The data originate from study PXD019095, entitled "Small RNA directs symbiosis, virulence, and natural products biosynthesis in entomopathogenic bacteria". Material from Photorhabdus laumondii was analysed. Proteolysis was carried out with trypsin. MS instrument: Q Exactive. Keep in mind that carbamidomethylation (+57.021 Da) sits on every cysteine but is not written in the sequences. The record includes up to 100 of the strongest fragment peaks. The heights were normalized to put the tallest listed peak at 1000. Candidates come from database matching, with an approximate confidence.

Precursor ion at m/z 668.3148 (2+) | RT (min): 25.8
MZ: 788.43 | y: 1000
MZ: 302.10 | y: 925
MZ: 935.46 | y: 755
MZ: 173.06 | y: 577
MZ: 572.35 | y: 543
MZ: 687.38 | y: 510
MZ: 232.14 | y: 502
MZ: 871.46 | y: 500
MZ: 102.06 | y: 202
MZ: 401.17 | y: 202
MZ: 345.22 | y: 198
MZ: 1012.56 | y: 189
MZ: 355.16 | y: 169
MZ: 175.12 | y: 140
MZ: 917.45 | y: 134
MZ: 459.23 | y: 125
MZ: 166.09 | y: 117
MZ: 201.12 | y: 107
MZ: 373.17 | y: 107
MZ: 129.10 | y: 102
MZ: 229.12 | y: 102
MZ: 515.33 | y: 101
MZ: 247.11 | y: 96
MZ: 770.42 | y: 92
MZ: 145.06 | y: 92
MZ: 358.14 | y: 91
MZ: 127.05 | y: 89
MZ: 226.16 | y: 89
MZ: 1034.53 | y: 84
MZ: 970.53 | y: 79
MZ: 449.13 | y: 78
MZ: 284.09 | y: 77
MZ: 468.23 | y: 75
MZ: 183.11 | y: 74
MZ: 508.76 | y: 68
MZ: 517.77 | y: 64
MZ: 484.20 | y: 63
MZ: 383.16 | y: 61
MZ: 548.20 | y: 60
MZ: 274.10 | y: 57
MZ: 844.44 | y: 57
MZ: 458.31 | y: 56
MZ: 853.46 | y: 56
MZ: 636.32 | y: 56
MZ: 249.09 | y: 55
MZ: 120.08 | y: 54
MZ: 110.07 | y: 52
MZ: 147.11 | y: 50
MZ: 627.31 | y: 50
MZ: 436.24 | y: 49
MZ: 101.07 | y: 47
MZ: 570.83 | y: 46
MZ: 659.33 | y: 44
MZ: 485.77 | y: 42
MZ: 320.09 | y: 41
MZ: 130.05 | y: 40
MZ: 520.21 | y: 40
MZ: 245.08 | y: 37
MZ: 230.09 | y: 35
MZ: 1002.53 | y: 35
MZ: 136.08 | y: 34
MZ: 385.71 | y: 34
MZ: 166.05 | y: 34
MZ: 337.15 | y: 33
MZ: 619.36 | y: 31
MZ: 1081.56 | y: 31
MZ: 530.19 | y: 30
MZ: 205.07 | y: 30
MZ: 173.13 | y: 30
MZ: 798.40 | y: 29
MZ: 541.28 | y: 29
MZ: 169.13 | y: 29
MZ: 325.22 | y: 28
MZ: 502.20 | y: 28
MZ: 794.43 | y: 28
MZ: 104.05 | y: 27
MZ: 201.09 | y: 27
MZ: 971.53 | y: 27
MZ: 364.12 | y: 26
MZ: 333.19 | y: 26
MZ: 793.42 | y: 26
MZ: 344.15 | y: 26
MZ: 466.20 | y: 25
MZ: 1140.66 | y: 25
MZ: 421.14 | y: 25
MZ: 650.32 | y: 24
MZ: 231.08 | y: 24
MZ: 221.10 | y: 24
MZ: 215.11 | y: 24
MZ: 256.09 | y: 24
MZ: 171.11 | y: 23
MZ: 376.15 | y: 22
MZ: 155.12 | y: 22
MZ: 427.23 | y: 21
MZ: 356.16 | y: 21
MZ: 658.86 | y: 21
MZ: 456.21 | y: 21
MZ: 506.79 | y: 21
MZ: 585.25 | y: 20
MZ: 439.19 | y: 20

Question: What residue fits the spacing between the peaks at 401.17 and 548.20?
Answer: The step is 147.03; methionine (M) with oxidation has residue mass 147.04 and matches it.

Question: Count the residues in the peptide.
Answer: Residue count: 13.

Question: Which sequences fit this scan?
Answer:
- GDEVM[Oxidation]TN[Deamidated]GGLIGR, 0.99

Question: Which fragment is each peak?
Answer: 102.06 E immonium, 104.05 M immonium, 145.06 a2, 171.11 internal GL, 173.06 b2, 175.12 y1, 201.12 internal EV-CO, 215.11 y2-NH3, 221.10 internal M[Oxidation]T-CO, 229.12 internal EV, 231.08 internal M[Oxidation]T-H2O, 232.14 y2, 245.08 internal DE, 247.11 internal VM[Oxidation], 249.09 internal M[Oxidation]T, 274.10 a3, 284.09 b3-H2O, 302.10 b3, 344.15 internal DEV, 345.22 y3, 358.14 internal EVM[Oxidation]-H2O, 364.12 internal M[Oxidation]TN[Deamidated], 373.17 a4, 376.15 internal EVM[Oxidation], 383.16 b4-H2O, 385.71 y8-H2O(2+), 401.17 b4, 421.14 internal M[Oxidation]TN[Deamidated]G, 436.24 y9-CH4SO(2+), 458.31 y4, 459.23 y9-H2O(2+), 468.23 y9(2+), 484.20 b5-CH4SO, 485.77 y10-CH4SO(2+), 508.76 y10-H2O(2+), 515.33 y5, 517.77 y10(2+), 520.21 a5, 530.19 b5-H2O, 548.20 b5, 572.35 y6, 585.25 b6-CH4SO, 636.32 prec-CH4SO(2+), 687.38 y7, 770.42 y8-H2O, 788.43 y8, 871.46 y9-CH4SO, 917.45 y9-H2O, 935.46 y9, 970.53 y10-CH4SO, 971.53 y10-CH4SO isotope, 1034.53 y10